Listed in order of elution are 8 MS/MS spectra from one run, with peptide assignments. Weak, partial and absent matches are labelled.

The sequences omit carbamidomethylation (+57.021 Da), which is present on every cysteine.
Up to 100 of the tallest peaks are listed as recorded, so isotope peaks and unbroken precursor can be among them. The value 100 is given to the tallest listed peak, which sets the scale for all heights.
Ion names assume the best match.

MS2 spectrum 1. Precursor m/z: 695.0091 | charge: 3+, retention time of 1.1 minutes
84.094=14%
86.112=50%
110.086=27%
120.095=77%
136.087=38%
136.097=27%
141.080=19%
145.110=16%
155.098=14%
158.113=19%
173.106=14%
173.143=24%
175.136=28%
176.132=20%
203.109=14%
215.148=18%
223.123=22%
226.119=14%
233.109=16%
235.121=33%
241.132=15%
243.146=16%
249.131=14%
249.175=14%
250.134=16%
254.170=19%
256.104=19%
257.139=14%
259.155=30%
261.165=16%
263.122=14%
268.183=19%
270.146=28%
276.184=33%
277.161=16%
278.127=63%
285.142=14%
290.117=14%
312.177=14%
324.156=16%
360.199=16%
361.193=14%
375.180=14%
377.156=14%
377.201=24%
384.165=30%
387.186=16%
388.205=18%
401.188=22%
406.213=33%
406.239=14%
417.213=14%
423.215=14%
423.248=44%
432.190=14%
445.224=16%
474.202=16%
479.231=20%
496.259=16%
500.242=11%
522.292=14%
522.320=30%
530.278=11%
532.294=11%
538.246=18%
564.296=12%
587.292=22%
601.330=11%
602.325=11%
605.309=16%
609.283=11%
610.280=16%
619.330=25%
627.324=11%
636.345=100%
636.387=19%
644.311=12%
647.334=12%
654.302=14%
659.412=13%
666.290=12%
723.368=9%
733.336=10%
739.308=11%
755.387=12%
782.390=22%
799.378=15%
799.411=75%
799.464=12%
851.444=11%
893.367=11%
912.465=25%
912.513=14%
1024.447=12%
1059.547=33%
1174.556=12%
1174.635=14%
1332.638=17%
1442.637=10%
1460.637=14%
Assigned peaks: y3 +FTR 423.248 | y4 +V 522.292 | y5 +N 636.345 | y6 +Y 799.411 | y7 +L 912.513 | y8 +F 1059.547 | y8²⁺ 530.278 | y9 +D 1174.556 | y11 +GT 1332.638 | b11 1024.447 | y3-NH3 406.213 | y3-H2O²⁺ 203.109 | y5-NH3 619.330 | y6-NH3 782.390 | y13-H2O 1442.637 | b6-H2O 605.309 | b8-H2O 733.336
Top candidate: ATLSSYGAGTDFLYNVFTR
ID confidence: very likely, 90%
Runners-up: none

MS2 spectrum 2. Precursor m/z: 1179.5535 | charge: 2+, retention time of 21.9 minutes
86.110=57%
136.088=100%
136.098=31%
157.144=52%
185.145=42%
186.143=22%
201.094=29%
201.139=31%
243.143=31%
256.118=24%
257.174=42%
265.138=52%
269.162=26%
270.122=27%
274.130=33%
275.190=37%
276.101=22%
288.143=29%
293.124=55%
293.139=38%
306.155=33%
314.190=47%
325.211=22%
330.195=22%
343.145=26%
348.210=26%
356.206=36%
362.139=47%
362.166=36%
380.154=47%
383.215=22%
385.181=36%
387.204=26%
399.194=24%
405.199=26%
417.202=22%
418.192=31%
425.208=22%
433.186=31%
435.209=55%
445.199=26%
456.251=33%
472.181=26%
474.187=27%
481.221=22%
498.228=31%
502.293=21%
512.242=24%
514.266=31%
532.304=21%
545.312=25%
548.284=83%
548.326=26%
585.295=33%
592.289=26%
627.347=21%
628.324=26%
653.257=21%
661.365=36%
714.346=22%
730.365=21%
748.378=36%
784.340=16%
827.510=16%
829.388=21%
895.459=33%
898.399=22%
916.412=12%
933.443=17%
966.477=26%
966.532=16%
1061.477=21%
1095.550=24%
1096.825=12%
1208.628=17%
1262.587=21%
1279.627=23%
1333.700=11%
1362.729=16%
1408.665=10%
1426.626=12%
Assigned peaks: y3 +CQK 435.209 | y4 +L 548.284 | y5 +L 661.365 | y6 +S 748.378 | y7 +F 895.459 | y8 +A 966.532 | y9 +E 1095.550 | y10 +L 1208.628 | y11 +A 1279.627 | y12 +E 1408.665 | y3-NH3 418.192 | y6-H2O 730.365 | y11-NH3 1262.587 | b10-H2O 1061.477
Top candidate: AIYESASDIEALEAFSLLCQK
ID confidence: toss-up, 50%
Runners-up: AIYESASDLEALEAFSLLCQK [toss-up, 50%]

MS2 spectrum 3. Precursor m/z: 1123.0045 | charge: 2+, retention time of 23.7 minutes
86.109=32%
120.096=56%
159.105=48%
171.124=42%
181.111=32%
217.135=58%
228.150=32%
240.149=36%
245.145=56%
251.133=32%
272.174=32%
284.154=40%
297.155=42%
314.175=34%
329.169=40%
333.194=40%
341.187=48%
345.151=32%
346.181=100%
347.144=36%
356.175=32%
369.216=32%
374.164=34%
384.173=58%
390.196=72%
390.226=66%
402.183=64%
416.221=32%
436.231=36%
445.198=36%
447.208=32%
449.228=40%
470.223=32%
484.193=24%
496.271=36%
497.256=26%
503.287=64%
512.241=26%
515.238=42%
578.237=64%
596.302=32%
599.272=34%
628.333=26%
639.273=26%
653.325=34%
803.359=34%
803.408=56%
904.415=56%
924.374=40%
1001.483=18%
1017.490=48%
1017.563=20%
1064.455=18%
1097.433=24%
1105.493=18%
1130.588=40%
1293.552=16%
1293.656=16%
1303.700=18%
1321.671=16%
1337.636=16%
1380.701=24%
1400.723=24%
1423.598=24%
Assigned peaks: y4 390.196 | y5 +I 503.287 | y9 803.408 | y10 +T 904.415 | y11 +I 1017.490 | y12 +L 1130.588 | y13 +Y 1293.656 | y14 +S 1380.701 | b3 +TPF 346.181 | b9-H2O 1097.433
Top candidate: TPFMSDWSYLITGGGEIGGEK
ID confidence: very likely, 90%
Runners-up: none

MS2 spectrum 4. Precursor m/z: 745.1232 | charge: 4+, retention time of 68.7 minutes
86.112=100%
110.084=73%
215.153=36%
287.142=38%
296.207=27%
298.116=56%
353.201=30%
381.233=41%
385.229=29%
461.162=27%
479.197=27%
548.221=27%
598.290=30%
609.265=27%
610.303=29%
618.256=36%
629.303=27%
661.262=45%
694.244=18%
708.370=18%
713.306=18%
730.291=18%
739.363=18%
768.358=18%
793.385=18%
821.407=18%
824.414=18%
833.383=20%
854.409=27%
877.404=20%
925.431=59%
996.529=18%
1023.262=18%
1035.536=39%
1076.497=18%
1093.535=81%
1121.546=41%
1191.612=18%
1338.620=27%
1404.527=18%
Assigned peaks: y5 610.303 | y7 +TL 824.414 | y8 +T 925.431 | y9 +A 996.529 | y10 +P 1093.535 | b6 694.244 | b11 1191.612 | b12 +F 1338.620 | y4-NH3 479.197 | y10-NH3 1076.497 | b4-H2O 461.162
Top candidate: FDTDSQAIISLFVSSSSVPATTLNDYAK
ID confidence: very likely, 90%
Runners-up: none

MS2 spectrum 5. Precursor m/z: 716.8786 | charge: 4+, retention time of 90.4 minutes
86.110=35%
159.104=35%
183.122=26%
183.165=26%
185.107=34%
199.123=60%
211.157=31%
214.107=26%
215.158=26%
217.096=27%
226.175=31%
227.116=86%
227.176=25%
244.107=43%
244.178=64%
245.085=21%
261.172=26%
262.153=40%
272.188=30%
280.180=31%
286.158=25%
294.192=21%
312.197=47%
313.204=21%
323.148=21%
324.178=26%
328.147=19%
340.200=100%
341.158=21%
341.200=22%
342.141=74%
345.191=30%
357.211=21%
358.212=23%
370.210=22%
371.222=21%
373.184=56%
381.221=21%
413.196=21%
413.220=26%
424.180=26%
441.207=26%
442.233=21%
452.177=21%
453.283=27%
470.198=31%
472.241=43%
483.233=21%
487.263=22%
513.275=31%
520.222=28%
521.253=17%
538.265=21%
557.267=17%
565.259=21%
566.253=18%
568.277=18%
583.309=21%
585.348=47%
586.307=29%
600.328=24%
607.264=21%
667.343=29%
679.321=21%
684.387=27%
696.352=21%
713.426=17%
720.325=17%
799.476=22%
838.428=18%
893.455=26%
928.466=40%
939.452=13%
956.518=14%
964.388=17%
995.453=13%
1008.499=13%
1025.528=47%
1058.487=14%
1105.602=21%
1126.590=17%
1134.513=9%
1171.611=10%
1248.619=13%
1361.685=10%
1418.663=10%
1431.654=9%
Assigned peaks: y2 +PK 244.178 | y3 +N 358.212 | y4 +N 472.241 | y5 +L 585.348 | y6 +V 684.387 | y8 +ED 928.466 | y9 +P 1025.528 | y9²⁺ 513.275 | y10 +T 1126.590 | b3 +ENP 341.158 | b4 +E 470.198 | b6 +II 696.352 | b8 +FI 956.518 | y3-H2O 340.200 | y9-NH3 1008.499 | b3-H2O 323.148 | b4-H2O 452.177 | b5-H2O 565.259 | b5-NH3 566.253 | b6-NH3 679.321 | b8-NH3 939.452 | internal-PLT 312.197 | internal-PEDV 441.207 | internal-DVLN 442.233 | internal-PEIIFI 713.426 | internal-PLT isotope 313.204 | y3-H2O isotope 341.200
Top candidate: ENPEIIFIWWISPLTPEDVLNNPK
ID confidence: very likely, 90%
Runners-up: none

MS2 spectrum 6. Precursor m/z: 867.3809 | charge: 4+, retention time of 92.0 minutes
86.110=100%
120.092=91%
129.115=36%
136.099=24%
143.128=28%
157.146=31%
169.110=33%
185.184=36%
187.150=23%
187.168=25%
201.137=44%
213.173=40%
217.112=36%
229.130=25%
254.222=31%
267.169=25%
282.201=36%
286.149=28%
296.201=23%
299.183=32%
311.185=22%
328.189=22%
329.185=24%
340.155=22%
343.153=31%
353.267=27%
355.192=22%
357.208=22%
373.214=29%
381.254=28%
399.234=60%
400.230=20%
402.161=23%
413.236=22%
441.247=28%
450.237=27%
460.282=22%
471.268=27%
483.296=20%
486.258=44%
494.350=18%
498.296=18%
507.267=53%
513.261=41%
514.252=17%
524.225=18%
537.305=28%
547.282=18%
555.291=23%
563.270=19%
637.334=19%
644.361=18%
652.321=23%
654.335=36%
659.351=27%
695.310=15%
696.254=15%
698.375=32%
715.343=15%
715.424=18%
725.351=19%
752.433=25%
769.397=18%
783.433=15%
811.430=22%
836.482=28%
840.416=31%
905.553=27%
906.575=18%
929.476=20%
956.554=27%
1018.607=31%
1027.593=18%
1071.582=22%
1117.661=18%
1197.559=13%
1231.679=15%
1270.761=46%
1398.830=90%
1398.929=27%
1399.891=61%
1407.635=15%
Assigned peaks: y4 450.237 | y5 +G 507.267 | y6 +F 654.335 | y7 +A 725.351 | y8 +D 840.416 | y13 1407.635 | y2-NH3 229.130 | y3-NH3 286.149 | y4-NH3²⁺ 217.112 | y6-NH3 637.334 | y13-H2O²⁺ 695.310 | imm. R 129.115
Top candidate: GLNQAGTSQSDFSDFFEDLGSFFEDAFGFGAR
ID confidence: toss-up, 60%
Runners-up: none

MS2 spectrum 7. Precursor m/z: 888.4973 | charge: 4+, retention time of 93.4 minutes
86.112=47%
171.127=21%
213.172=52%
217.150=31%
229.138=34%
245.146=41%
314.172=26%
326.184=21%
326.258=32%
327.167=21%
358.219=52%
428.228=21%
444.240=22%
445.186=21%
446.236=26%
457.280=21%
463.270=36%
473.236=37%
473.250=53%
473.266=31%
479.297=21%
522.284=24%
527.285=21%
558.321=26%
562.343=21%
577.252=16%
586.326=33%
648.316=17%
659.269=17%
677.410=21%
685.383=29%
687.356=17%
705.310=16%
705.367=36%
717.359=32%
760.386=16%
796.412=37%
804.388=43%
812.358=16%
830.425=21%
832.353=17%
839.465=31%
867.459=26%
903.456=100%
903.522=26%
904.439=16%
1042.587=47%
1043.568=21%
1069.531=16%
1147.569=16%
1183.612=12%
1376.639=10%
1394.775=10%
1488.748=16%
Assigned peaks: y7 796.412 | y8 +A 867.459 | y10 +TT 1069.531 | y13 +IVL 1394.775 | b4 444.240 | b6 +M(+15.99)N 705.310 | b7 +V 804.388 | b8 +V 903.456 | b10 +PF 1147.569 | b13 +IDI 1488.748 | y4-NH3 446.236 | b5-CH4SO 527.285 | b8-CH4SO 839.465 | internal-VPFI 457.280 | internal-PFID 473.236 | internal-PFIDI 586.326 | internal-PFIDIM 717.359
Top candidate: KVESM(+15.99)NVVPFIDIMLVLLVIVLTTASFVQTSK
ID confidence: very likely, 90%
Runners-up: none

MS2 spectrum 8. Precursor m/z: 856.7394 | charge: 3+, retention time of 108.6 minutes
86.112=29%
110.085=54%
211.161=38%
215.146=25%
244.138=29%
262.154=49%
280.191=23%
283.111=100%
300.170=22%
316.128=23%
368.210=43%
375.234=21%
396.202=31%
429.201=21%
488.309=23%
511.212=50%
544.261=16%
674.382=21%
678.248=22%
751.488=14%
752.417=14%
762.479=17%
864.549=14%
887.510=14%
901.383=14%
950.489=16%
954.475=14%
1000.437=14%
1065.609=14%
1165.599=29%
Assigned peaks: y2 +DK 262.154 | y3 +I 375.234 | y4 +I 488.309 | y6 +GE 674.382 | y8 +FE 950.489 | y10 +TN 1165.599 | b3 +(-17.03)-QGN 283.111 | b4 +L 396.202 | b5 +D 511.212 | y2-H2O 244.138 | y5-H2O²⁺ 300.170 | internal-EGEI 429.201
Top candidate: (-17.03)-QGNLDVELEFFQTNFEGEIIDK
ID confidence: very likely, 90%
Runners-up: none

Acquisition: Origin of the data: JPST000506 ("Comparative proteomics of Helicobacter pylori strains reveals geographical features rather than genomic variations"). Experimental condition: organism: Helicobacter pylori. The peptides result from digestion with trypsin.